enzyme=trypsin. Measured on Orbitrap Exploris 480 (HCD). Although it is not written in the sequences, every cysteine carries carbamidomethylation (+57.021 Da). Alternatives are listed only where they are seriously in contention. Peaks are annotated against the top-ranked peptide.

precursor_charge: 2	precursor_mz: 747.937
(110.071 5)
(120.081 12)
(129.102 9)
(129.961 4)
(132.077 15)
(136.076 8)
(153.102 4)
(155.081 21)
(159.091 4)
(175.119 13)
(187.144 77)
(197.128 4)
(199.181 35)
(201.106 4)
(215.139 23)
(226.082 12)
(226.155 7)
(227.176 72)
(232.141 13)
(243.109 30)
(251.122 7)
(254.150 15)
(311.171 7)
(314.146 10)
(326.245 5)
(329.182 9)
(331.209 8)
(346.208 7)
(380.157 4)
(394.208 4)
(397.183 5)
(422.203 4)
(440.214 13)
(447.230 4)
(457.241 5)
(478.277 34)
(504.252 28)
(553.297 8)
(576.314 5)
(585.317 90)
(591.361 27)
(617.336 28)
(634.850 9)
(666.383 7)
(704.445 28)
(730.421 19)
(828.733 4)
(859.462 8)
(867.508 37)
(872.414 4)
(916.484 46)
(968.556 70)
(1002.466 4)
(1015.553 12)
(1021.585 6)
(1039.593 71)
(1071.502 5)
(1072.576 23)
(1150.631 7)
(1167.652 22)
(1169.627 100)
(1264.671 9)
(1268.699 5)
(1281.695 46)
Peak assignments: y1 at 175.119 | y4 at 447.230 | y5 at 504.252 | y6 at 617.336 | y7 at 730.421 | y8 at 859.462 | y9 at 916.484 | y10 at 1015.553 | y11 at 1072.576 | y12 at 1169.627 | y12^2 at 585.317 | y13 at 1268.699 | y13^2 at 634.850 | b2 at 227.176 | b3 at 326.245 | y12-18^2 at 576.314 | a2 at 199.181 | internal PG at 155.081 | internal VP at 197.128 | internal VPG at 254.150 | internal PGVG at 311.171 | internal PGVGE at 440.214 | internal PGVGEI at 553.297
What it could be:
1. LLVPGVGEIIGGSQR: very strong
PTMs: none | Chemical formula: C66H115N19O20 | Bond coverage: 11 of 14 | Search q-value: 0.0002 | From protein: Asparagine--tRNA ligase (asnS, A0A857DM13) | Location: 379-393 | Precursor neutral mass: 1493.859 Da | Residues whose order the peaks leave open: G12-Q14